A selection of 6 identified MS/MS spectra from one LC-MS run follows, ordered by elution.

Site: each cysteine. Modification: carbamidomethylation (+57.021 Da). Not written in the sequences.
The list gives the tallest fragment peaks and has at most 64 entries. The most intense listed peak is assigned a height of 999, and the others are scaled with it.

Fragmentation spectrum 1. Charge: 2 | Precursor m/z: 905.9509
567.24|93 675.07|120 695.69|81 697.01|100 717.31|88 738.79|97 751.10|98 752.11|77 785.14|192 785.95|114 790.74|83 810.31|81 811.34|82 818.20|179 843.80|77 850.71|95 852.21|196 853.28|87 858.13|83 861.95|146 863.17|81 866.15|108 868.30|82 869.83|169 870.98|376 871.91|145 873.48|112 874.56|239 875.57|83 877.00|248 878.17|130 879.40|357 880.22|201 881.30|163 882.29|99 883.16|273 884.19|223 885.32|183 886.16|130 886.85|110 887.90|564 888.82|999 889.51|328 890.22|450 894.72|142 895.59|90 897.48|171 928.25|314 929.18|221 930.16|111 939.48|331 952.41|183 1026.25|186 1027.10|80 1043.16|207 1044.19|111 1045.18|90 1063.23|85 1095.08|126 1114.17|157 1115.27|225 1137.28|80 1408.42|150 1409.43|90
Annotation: 675.07 (y6) | 870.98 (y8 +PV) | 928.25 (y9 +G) | 1043.16 (y10 +D) | 1114.17 (y11 +A) | 785.14 (y16^2) | 697.01 (b7) | 883.16 (b9 +AD) | 1026.25 (y10-NH3) | 751.10 (b8-NH3) | 866.15 (b9-NH3) | 871.91 (y8+i) | 929.18 (y9+i) | 1027.10 (y10-NH3+i) | 1044.19 (y10+i)
Proposed peptides:
  IQGGNNLADGPVDDANIK: 90%
Explained intensity: 24%

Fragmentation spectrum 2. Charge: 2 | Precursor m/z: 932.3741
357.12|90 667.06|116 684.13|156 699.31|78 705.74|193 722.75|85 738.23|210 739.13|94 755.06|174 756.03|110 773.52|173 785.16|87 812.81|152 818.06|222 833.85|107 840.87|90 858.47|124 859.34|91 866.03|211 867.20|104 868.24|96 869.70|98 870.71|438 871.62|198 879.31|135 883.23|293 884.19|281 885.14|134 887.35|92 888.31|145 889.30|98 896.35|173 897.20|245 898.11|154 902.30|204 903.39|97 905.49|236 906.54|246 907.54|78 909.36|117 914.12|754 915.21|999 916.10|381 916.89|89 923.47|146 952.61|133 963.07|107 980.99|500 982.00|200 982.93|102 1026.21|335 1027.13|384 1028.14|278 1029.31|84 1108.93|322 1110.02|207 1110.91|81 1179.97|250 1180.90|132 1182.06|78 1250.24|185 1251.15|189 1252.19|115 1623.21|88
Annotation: 866.03 (y7) | 980.99 (y8 +D) | 1108.93 (y10 +GA) | 1251.15 (y12 +AA) | 684.13 (b7) | 755.06 (b8 +A) | 883.23 (b10 +GA) | 963.07 (y8-H2O) | 667.06 (b7-NH3) | 738.23 (b8-NH3) | 739.13 (b8-NH3+i) | 756.03 (b8+i) | 867.20 (y7+i) | 982.00 (y8+i) | 1110.02 (y10+i) | 1252.19 (y12+i)
Proposed peptides:
  LNALNSAAGADDDEEDDE: 90%
Explained intensity: 25%

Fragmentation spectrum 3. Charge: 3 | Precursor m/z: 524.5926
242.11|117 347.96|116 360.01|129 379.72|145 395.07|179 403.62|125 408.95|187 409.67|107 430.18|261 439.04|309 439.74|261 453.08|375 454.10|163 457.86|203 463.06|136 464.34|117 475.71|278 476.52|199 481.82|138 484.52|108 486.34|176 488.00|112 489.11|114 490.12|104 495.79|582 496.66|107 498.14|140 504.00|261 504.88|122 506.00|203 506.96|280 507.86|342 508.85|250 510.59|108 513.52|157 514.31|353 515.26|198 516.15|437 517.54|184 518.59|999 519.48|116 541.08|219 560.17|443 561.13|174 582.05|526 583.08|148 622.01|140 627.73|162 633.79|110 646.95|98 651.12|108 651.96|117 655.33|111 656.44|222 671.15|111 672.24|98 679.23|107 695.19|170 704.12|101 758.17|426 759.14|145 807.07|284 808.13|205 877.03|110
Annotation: 453.08 (y3 +FMR) | 582.05 (y4 +E) | 695.19 (y5 +L) | 475.71 (y8^2 +PSA) | 403.62 (b8^2) | 439.04 (b9^2 +A) | 495.79 (b10^2 +L) | 560.17 (b11^2 +E) | 633.79 (b12^2 +F) | 518.59 (precursor-H2O^3) | 583.08 (y4+i)
Proposed peptides:
  AQHVGEPSALEFMR: 98%
Explained intensity: 30%

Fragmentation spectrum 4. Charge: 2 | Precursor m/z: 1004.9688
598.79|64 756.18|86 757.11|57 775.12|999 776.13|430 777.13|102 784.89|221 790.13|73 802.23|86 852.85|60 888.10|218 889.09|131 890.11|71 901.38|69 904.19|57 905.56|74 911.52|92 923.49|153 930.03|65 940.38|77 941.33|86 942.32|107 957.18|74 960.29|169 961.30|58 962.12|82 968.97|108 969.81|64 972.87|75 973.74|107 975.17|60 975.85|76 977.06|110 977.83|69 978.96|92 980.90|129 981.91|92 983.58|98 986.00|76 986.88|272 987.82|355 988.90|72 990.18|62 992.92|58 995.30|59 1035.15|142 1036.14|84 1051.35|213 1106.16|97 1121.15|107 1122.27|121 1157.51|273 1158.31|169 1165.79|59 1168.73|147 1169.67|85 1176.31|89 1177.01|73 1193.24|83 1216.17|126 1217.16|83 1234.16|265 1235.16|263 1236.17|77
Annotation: 775.12 (y7) | 888.10 (y8 +L) | 1035.15 (y9 +F) | 1106.16 (y10 +A) | 1193.24 (y11 +S) | 1121.15 (b11) | 1234.16 (b12 +L) | 1176.31 (y11-NH3) | 776.13 (y7+i) | 889.09 (y8+i) | 1036.14 (y9+i)
Proposed peptides:
  CILADGDASAFLPGETESR: 90%
Explained intensity: 32%

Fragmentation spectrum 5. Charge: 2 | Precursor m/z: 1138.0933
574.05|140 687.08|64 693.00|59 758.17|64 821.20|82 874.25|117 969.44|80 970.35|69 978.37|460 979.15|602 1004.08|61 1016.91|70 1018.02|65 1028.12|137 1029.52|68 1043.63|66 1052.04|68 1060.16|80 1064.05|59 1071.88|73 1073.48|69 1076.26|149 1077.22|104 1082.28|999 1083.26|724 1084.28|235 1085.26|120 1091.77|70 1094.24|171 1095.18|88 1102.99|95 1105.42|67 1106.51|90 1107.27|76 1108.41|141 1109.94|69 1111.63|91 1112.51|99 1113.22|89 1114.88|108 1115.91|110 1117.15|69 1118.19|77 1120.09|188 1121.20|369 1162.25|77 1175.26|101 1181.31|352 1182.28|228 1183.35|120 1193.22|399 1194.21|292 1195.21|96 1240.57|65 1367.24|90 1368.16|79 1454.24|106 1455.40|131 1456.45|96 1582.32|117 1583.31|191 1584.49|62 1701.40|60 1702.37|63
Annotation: 574.05 (y6) | 687.08 (y7 +I) | 758.17 (y8 +A) | 1082.28 (y11 +PLN) | 1181.31 (y12 +V) | 1367.24 (y13 +W) | 978.37 (y19^2) | 1028.12 (y20^2 +V) | 693.00 (b6) | 821.20 (b8 +GA) | 1094.24 (b10 +SW) | 1193.22 (b11 +V) | 969.44 (y19-H2O^2) | 1076.26 (b10-H2O) | 1175.26 (b11-H2O) | 1077.22 (b10-H2O+i) | 1083.26 (y11+i) | 1095.18 (b10+i) | 1182.28 (y12+i) | 1194.21 (b11+i) | 1368.16 (y13+i)
Proposed peptides:
  YGVPLYGASWVPLNAIGSPDAK: 90%
Explained intensity: 50%

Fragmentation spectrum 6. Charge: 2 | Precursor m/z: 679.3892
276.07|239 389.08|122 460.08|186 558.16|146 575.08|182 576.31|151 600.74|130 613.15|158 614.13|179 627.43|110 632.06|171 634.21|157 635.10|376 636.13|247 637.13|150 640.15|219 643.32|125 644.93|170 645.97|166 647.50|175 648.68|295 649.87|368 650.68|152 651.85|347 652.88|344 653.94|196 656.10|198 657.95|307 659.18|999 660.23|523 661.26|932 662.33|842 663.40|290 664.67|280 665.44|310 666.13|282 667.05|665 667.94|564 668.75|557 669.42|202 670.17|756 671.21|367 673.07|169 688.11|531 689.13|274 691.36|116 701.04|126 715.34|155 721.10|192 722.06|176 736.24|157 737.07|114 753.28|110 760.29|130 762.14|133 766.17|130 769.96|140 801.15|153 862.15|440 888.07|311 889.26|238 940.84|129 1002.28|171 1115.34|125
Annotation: 276.07 (y2 +TR) | 389.08 (y3 +I) | 460.08 (y4 +A) | 575.08 (y5 +D) | 688.11 (y6 +L) | 801.15 (y7 +I) | 888.07 (y8 +S) | 1002.28 (y9 +N) | 1115.34 (y10 +L) | 766.17 (b7-NH3) | 558.16 (y10^2 or y5-NH3) | 689.13 (y6+i)
Proposed peptides:
  ELLNSILDAITR: 99%
Explained intensity: 15%

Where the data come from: The protease used was trypsin. MS/MS fragmentation: CID. Expect fragment mass errors of up to 0.5 m/z.